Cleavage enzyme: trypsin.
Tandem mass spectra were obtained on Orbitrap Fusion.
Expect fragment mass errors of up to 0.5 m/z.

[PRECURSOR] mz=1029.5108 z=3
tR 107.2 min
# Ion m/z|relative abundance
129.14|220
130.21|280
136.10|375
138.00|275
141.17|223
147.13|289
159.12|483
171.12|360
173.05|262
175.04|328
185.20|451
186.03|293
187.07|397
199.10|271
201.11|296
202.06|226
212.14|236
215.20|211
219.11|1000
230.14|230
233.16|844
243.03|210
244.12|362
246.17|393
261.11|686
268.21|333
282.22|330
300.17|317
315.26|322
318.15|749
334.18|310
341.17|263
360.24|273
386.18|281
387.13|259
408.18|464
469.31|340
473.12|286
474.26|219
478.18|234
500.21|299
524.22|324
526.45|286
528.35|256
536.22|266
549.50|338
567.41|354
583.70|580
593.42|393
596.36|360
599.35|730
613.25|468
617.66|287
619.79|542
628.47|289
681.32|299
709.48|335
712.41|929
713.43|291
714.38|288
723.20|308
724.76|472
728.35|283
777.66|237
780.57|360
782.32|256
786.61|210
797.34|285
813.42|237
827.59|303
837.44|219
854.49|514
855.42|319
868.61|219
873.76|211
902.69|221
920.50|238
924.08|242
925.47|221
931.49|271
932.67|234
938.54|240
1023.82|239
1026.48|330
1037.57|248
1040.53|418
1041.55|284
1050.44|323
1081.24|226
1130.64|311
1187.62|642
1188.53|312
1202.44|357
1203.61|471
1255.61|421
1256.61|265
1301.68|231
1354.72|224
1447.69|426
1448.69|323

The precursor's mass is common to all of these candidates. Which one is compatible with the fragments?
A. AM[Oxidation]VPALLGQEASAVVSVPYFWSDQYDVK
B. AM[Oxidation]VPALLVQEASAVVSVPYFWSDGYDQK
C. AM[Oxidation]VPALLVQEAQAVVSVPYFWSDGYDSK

(A)
Per candidate, the matched b and y ions number 15 for A, 7 for B and 8 for C.

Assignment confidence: high
Fragment ions: 219.11 = b2+, 712.41 = b7+, 318.15 = b3+, 599.35 = b6+, 1187.62 = y9+, 854.49 = y7+, 159.12 = imm. W, 1447.69 = y11+, 1255.61 = b13+, 1040.53 = y8+, 246.17 = y2+, 136.10 = imm. Y, 1026.48 = b10+, 524.22 = y4+, 1448.69 = y11+ isotope, 855.42 = y7+ isotope, 300.17 = b3-H2O+ or b6++, 1188.53 = y9+ isotope, 201.11 = b2-H2O+, 713.43 = b7+ isotope, 147.13 = y1+, 1041.55 = y8+ isotope, 1256.61 = b13+ isotope, 1354.72 = b14+, 129.14 = y1-H2O+